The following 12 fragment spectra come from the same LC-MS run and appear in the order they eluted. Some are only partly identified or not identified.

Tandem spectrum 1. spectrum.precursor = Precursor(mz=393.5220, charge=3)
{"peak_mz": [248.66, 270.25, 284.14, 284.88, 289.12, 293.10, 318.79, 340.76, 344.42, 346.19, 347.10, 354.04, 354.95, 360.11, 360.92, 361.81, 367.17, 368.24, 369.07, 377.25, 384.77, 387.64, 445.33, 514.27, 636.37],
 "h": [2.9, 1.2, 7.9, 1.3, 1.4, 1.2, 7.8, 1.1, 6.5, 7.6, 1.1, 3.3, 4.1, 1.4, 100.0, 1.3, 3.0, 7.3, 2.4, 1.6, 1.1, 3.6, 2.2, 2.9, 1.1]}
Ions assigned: 248.66 b2++, 284.14 b3++, 318.79 b4-H3PO4++, 346.19 y4, 360.92 precursor-H3PO4+++, 367.17 b1, 368.24 b5-H3PO4++, 387.64 precursor-H2O+++, 445.33 y5, 514.27 y6-H3PO4, 636.37 b4-H3PO4
Leading candidate: (+229.16)-HEAS(+79.97)VGGGR [99%]

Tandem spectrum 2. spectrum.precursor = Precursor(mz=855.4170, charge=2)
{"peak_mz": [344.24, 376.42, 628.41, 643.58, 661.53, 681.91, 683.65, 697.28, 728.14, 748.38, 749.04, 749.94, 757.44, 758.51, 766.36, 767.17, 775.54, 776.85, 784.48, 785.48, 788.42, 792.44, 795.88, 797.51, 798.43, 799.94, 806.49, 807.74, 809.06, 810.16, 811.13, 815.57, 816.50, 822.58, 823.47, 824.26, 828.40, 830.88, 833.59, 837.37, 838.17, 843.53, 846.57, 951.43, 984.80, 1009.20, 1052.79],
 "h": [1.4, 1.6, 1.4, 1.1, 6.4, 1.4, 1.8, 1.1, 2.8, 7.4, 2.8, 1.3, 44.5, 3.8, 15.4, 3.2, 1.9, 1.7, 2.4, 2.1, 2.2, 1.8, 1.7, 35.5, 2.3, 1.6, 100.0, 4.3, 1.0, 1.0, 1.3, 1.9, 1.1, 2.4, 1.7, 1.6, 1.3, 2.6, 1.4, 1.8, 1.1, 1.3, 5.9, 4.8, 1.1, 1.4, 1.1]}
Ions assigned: 661.53 y4, 784.48 b5-H3PO4, 806.49 precursor-H3PO4++, 846.57 precursor-H2O++, 951.43 b6-H3PO4
Leading candidate: (+229.16)-REIS(+79.97)SS(+79.97)PTSK(+229.16) [45%] / (+229.16)-REISS(+79.97)S(+79.97)PTSK(+229.16) [45%]
The fragments leave the site open.

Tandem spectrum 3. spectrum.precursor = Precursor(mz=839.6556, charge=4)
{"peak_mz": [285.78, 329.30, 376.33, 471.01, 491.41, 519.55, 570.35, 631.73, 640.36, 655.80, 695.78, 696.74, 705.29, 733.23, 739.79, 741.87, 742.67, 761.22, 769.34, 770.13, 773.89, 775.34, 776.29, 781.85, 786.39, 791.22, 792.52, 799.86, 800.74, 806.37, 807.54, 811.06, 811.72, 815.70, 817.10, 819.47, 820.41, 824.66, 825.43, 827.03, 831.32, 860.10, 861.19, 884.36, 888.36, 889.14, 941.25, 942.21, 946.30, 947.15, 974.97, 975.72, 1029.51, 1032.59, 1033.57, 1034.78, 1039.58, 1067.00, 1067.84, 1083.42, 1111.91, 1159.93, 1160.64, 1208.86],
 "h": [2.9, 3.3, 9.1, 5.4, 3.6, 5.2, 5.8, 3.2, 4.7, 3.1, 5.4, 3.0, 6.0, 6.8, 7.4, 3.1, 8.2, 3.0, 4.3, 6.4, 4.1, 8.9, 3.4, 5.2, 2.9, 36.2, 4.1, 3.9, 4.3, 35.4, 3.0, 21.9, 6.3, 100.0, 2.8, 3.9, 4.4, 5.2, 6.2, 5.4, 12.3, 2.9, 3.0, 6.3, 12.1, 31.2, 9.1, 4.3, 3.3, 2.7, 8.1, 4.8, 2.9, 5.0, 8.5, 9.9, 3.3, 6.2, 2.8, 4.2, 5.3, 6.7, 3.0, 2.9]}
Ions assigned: 285.78 b3-H3PO4++, 329.30 b4-H3PO4++, 376.33 y1, 491.41 y2, 570.35 b3-H3PO4, 655.80 b11-H3PO4++, 741.87 b13-H3PO4++, 742.67 b19-H3PO4+++, 775.34 b20-H3PO4+++ or b19+++, 786.39 b5-H3PO4, 791.22 b13++, 884.36 b5, 888.36 y15++, 941.25 b6, 942.21 b6 isotope, 974.97 y17++ or b18-H2O++, 1032.59 y9
Leading candidate: (+229.16)-RDS(+79.97)SEGPPGSEGDGGGQSK(+229.16)PSSGGGVDK(+229.16) [70%] / (+229.16)-RDSS(+79.97)EGPPGSEGDGGGQSK(+229.16)PSSGGGVDK(+229.16) [25%]
The fragments leave the site open.

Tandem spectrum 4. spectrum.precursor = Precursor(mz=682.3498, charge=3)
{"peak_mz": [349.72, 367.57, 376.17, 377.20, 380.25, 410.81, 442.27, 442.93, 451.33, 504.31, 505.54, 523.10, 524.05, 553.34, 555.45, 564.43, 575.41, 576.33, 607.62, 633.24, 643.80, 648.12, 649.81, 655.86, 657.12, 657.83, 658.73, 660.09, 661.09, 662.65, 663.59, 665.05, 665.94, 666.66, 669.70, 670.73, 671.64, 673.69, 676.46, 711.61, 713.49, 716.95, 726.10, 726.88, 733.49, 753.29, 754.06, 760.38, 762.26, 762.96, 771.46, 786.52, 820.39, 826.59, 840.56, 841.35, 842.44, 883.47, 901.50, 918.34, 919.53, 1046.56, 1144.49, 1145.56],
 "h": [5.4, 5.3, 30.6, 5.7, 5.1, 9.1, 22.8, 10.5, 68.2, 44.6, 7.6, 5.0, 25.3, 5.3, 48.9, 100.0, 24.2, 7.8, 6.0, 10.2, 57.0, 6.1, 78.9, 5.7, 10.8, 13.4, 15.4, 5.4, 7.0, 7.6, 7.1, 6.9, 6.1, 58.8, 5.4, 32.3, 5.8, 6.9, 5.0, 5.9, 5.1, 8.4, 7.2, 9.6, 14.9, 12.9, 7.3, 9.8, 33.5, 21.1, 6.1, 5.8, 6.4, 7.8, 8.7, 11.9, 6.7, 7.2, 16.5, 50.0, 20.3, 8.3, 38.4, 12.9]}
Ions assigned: 376.17 y1, 377.20 y1 isotope, 442.27 y7-H2O++, 451.33 y7++, 504.31 y2, 524.05 b8-H3PO4++, 564.43 y9++, 575.41 y3, 576.33 y3 isotope, 649.81 precursor-H3PO4+++, 657.12 b10++, 716.95 y12-H2O++, 726.10 y12++, 726.88 b12-H2O++, 733.49 y5, 760.38 y13-H3PO4++, 762.26 b13-H2O++, 820.39 b6-H3PO4, 901.50 y7, 918.34 b6, 919.53 b6 isotope, 1046.56 b8-H3PO4, 1144.49 b8, 1145.56 b8 isotope
Leading candidate: (+229.16)-TPS(+79.97)PPEPEPAGTAQK(+229.16) [95%]

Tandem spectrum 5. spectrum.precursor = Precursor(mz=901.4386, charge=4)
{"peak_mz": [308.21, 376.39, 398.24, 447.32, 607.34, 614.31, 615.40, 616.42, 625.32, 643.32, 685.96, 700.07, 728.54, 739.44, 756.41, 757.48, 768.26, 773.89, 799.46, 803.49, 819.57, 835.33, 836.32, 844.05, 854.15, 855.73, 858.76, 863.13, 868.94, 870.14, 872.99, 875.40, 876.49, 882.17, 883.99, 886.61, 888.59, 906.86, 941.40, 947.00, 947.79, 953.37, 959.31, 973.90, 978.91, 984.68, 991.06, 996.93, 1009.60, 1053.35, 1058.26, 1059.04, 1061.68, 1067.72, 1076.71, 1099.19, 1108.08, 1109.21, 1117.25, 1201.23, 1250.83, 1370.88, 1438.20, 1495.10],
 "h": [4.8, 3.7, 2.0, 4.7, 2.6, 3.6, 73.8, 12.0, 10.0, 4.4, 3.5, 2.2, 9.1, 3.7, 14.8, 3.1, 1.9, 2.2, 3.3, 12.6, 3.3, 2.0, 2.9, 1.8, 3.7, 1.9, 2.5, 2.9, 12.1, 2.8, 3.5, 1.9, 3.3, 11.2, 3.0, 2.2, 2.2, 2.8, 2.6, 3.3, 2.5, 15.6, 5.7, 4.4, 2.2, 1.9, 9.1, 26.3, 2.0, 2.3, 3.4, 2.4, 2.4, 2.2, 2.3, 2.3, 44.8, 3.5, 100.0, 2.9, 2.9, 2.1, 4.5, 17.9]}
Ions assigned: 308.21 y4++, 376.39 y1, 447.32 y2, 615.40 y4, 616.42 y4 isotope, 685.96 y12++, 728.54 y5, 799.46 y6, 868.94 b15++, 886.61 y7, 953.37 b7, 1108.08 b19-H2O++, 1117.25 b19++, 1201.23 b21++, 1370.88 y12, 1438.20 b26++, 1495.10 b27++
Leading candidate: (+229.16)-SAT(+79.97)PATDGRATPATEES(+79.97)TVPATQSSALPAAK(+229.16) [20%] / (+229.16)-SATPATDGRAT(+79.97)PATEES(+79.97)TVPATQSSALPAAK(+229.16) [20%] / (+229.16)-SAT(+79.97)PATDGRATPATEEST(+79.97)VPATQSSALPAAK(+229.16) [10%] / (+229.16)-SATPATDGRAT(+79.97)PATEEST(+79.97)VPATQSSALPAAK(+229.16) [10%]
The fragments leave the site open.

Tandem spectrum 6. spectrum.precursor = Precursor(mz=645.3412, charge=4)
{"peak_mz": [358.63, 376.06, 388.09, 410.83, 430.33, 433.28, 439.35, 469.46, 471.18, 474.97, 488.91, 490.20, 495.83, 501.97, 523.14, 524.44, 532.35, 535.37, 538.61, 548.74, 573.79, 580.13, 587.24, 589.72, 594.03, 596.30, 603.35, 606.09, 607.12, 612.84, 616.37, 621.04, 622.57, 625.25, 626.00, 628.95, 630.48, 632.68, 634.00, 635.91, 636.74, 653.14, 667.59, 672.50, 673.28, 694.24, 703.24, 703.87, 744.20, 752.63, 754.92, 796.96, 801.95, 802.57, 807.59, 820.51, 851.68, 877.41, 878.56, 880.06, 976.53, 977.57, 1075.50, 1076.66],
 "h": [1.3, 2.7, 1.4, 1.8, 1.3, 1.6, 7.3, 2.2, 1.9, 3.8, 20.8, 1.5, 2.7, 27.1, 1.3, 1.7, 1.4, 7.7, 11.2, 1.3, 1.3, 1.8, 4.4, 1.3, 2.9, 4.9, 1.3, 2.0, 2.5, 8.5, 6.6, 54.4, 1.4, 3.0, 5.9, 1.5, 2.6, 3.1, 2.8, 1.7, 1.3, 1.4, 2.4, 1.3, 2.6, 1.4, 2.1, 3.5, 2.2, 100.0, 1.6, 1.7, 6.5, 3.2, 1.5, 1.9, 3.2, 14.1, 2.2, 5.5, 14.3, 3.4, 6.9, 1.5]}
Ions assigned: 474.97 y6-H3PO4++, 488.91 b7++, 501.97 y11+++, 538.61 b8++, 621.04 precursor-H3PO4++++, 673.28 b4, 752.63 y11++, 801.95 y12++, 851.68 y13++, 877.41 b6, 878.56 b6 isotope, 880.06 y14++, 976.53 b7, 977.57 b7 isotope, 1075.50 b8, 1076.66 b8 isotope
Leading candidate: (+229.16)-QIDSFGVVPESGSLK(+229.16)S(+79.97)PHR [75%] / (+229.16)-QIDSFGVVPESGS(+79.97)LK(+229.16)SPHR [10%] / (+229.16)-QIDSFGVVPES(+79.97)GSLK(+229.16)SPHR [10%]
The fragments leave the site open.

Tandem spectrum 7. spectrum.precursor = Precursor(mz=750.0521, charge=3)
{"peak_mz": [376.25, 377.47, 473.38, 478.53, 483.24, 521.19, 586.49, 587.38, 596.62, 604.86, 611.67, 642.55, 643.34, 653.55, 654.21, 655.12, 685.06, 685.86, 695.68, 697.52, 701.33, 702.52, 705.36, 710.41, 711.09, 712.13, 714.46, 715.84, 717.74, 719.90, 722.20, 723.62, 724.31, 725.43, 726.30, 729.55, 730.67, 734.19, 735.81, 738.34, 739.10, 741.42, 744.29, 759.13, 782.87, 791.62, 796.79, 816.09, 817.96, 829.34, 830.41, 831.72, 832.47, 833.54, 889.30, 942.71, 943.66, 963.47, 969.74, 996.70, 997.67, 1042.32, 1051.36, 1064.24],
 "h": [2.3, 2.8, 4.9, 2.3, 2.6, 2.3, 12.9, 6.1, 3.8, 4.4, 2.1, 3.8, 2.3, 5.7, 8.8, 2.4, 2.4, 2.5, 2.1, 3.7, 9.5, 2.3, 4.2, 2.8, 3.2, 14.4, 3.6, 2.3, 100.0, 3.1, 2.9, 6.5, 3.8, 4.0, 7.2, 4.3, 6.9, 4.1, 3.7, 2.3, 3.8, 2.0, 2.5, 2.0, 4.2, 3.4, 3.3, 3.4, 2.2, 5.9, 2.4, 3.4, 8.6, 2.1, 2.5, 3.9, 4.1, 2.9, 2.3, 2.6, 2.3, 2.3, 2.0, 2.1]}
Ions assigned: 376.25 y1, 586.49 y3, 587.38 y3 isotope, 604.86 b8-H3PO4++, 654.21 b8++, 701.33 b9-H2O++, 717.74 precursor-H3PO4+++, 942.71 y6
Leading candidate: (+229.16)-FSFRS(+79.97)QEDLNEPIK(+229.16) [55%] / (+229.16)-FS(+79.97)FRSQEDLNEPIK(+229.16) [45%]
The fragments leave the site open.

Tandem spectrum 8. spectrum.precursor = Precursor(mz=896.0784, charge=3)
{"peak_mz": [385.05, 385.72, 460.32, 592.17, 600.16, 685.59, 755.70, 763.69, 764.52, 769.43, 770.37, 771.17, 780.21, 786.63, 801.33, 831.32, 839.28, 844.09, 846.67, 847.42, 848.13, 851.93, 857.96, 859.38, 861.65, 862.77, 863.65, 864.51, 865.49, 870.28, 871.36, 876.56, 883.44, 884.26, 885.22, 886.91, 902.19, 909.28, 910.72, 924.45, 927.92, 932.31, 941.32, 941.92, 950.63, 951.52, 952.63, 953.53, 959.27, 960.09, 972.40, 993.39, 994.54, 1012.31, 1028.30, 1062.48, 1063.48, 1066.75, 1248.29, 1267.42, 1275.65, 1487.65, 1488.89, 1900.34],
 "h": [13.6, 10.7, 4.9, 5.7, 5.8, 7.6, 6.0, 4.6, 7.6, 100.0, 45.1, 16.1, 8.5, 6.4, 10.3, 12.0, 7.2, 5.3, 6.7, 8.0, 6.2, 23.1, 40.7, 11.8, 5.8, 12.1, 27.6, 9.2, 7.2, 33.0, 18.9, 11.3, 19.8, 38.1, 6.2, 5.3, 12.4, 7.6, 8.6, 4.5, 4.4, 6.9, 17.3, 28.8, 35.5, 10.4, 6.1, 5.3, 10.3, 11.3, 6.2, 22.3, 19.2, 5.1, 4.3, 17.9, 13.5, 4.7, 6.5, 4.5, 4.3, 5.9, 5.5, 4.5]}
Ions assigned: 385.05 y7++, 460.32 y4, 600.16 y11++, 763.69 y14++, 769.43 y7, 770.37 y7 isotope, 801.33 b12++, 847.42 y15++, 857.96 b13++, 863.65 precursor-H3PO4+++, 870.28 y8, 871.36 y8 isotope, 910.72 b15-H3PO4++, 950.63 b15-H2O++, 959.27 b15++ or b16-H3PO4++, 993.39 b7, 1062.48 b8-H3PO4, 1063.48 b8-H3PO4 isotope, 1487.65 b11
Leading candidate: (+229.16)-DVATS(+79.97)PIS(+79.97)PTENNTTPPDALTR [70%] / (+229.16)-DVAT(+79.97)SPIS(+79.97)PTENNTTPPDALTR [10%] / (+229.16)-DVATS(+79.97)PISPT(+79.97)ENNTTPPDALTR [5%]
The fragments leave the site open.

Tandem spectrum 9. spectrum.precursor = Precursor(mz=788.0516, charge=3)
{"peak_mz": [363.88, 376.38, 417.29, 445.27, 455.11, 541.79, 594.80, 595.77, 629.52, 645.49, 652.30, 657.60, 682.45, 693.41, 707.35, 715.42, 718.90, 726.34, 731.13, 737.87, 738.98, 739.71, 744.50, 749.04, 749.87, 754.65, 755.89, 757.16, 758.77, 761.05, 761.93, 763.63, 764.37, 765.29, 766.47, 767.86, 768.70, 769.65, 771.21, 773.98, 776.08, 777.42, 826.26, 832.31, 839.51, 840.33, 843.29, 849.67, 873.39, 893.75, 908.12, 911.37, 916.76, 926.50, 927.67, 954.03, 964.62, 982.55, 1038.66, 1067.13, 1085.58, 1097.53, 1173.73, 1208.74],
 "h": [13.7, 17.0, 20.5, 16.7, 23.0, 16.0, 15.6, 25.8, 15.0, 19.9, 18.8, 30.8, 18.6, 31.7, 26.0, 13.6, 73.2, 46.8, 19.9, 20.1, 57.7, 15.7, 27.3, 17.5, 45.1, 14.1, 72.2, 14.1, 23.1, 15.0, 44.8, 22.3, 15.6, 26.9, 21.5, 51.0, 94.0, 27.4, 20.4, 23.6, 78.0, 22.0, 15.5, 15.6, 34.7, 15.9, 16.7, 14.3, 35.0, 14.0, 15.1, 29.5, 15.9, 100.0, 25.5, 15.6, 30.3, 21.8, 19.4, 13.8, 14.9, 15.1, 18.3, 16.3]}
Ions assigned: 417.29 y3, 718.90 y12++, 726.34 b12++ or b5, 744.50 y6, 755.89 precursor-H3PO4+++, 761.05 b13-H3PO4++, 839.51 b6, 840.33 b6 isotope, 911.37 y7, 926.50 b7, 927.67 b7 isotope, 964.62 b16-H2O++, 982.55 y8, 1085.58 b18-H2O++, 1097.53 y9
Leading candidate: (+229.16)-TPPSNLSPIEDAS(+79.97)PTEELR [90%]

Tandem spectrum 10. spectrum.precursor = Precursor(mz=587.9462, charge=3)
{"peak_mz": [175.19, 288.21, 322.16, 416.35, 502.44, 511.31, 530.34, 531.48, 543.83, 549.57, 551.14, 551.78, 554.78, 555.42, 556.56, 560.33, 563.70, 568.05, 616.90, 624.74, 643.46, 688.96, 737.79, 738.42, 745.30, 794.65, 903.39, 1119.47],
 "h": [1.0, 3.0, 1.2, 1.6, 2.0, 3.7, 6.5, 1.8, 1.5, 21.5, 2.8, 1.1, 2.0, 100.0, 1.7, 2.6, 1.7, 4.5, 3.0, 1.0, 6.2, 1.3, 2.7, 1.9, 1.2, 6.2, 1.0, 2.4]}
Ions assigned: 175.19 y1, 288.21 y2, 511.31 b7-H3PO4++, 530.34 y4, 531.48 y4 isotope, 551.14 b7-H2O++, 555.42 precursor-H3PO4+++, 560.33 b7++, 568.05 b8-H3PO4++, 616.90 b8++, 643.46 y5, 737.79 b10++, 794.65 b11++, 903.39 b5, 1119.47 b7
Leading candidate: (+229.16)-DYLS(+79.97)DSELNQLR [90%] / (+229.16)-DYLSDS(+79.97)ELNQLR [10%]
The fragments leave the site open.

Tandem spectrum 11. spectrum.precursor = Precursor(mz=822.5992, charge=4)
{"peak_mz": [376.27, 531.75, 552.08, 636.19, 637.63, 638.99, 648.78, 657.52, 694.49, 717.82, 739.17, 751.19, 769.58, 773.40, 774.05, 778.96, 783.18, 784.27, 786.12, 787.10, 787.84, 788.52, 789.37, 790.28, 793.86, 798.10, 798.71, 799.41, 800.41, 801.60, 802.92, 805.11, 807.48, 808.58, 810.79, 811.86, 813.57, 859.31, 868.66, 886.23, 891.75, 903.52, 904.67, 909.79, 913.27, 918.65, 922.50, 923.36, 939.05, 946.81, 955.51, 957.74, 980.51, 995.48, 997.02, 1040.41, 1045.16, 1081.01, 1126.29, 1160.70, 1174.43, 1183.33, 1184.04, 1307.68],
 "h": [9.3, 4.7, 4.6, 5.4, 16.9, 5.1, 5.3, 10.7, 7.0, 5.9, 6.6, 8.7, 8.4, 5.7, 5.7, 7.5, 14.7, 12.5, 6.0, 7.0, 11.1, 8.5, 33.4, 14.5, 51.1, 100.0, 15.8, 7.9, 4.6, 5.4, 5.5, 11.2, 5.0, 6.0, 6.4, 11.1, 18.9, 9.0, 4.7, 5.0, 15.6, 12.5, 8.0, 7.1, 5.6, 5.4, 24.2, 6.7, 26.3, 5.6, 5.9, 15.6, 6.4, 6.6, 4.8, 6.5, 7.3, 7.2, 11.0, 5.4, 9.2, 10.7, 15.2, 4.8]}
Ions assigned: 657.52 y12-H3PO4++, 789.37 y22+++, 798.10 precursor-H3PO4++++, 813.57 y6, 903.52 b15++, 922.50 b6, 923.36 b6 isotope, 939.05 b16++, 957.74 y8 or y18-H3PO4++, 1126.29 y21-H2O++, 1160.70 b21-H3PO4++
Leading candidate: (+229.16)-YSDVEVPASVTGHSFAS(+79.97)DGDSGTC(+57.02)S(+79.97)PLR [40%] / (+229.16)-YSDVEVPASVTGHSFAS(+79.97)DGDS(+79.97)GTC(+57.02)SPLR [20%] / (+229.16)-YSDVEVPASVTGHSFASDGDS(+79.97)GTC(+57.02)S(+79.97)PLR [15%] / (+229.16)-YSDVEVPASVTGHSFASDGDSGT(+79.97)C(+57.02)S(+79.97)PLR [10%]
The fragments leave the site open.

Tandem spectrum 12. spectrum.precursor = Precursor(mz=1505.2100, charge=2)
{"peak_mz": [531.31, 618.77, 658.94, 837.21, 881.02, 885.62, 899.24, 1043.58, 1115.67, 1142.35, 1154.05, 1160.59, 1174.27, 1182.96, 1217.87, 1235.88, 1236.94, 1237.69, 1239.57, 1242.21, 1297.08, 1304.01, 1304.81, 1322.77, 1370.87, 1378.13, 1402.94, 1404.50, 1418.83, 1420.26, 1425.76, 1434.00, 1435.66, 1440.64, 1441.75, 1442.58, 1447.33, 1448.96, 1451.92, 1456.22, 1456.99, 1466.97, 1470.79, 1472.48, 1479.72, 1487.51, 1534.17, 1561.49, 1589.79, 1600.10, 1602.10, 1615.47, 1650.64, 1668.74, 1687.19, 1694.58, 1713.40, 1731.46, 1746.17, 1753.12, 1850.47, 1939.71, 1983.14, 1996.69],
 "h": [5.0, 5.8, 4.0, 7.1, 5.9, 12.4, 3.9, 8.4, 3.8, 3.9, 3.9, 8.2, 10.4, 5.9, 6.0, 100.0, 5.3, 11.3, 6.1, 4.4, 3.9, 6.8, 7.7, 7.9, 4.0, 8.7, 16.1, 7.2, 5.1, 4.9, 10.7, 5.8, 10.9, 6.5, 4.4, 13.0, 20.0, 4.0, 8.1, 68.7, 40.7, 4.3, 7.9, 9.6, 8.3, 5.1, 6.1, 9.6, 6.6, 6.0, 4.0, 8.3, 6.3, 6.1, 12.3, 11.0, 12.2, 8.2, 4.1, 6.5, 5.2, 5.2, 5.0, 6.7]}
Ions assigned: 531.31 b4, 885.62 y6, 1043.58 b9-H2O, 1160.59 b10, 1182.96 y20++, 1217.87 y9-H2O, 1235.88 y9, 1236.94 y9 isotope, 1304.81 y10-H3PO4, 1402.94 y10, 1418.83 y24++, 1456.22 precursor-H3PO4++, 1589.79 b15-H2O
Leading candidate: (+42.01)-MEDIDQSSLVSSSADS(+79.97)PPRPPPAFK(+229.16) [60%] / (+42.01)-MEDIDQSSLVSS(+79.97)SADSPPRPPPAFK(+229.16) [10%] / (+42.01)-MEDIDQSSLVSSS(+79.97)ADSPPRPPPAFK(+229.16) [10%] / (+42.01)-MEDIDQSSLVS(+79.97)SSADSPPRPPPAFK(+229.16) [5%]
The fragments leave the site open.

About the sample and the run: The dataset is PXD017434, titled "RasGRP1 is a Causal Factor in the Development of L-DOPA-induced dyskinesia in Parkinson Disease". The sample originates from Mus musculus. Conditions of this sample: material: striatum; treatment: L-DOPA; extract: phosphopeptide enrichment (Fe-NTA). enzyme=trypsin. How were the spectra acquired? On Orbitrap Fusion, using CID. Fragment m/z values are accurate only to about 0.5.